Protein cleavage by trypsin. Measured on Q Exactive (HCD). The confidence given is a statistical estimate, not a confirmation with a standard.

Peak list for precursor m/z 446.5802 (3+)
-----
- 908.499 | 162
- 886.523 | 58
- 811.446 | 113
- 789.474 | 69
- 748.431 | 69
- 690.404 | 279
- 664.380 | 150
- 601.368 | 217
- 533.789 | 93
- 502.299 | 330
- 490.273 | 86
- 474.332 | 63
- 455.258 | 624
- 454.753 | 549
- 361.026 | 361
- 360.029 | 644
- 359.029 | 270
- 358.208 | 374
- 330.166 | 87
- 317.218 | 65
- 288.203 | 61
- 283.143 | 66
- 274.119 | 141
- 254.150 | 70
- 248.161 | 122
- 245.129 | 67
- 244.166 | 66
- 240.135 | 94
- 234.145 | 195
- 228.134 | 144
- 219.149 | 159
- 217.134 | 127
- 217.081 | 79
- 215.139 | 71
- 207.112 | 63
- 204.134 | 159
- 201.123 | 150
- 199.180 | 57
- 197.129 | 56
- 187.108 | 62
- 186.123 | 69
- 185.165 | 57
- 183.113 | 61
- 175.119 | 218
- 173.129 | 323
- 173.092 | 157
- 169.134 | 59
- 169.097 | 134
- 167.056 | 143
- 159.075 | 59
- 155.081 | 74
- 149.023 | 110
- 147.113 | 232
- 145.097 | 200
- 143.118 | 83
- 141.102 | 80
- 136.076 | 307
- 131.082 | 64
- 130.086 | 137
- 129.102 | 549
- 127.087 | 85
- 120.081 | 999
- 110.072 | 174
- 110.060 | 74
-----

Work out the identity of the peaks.
immonium F	120.08
y(1)-H2O	129.10
y(1)-NH3	130.09
a(2)	145.10
y(1)	147.11
b(2)-H2O	155.08
b(2)	173.09
y(2)-H2O	186.12
y(2)-NH3	187.11
y(2)	204.13
y(4)²⁺	240.14
a(3)	244.17
b(3)-H2O	254.15
y(8)²⁺	454.75
y(8)²⁺ isotope	455.26
y(9)²⁺	490.27
y(10)²⁺	533.79
y(6)	664.38
y(7)	811.45
y(8)	908.50

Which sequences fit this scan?
ATVSAPFGKFQGK (0.99)

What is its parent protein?
Plectin (PLEC, Q15149), residues 3045 to 3057.

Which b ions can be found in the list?
b2.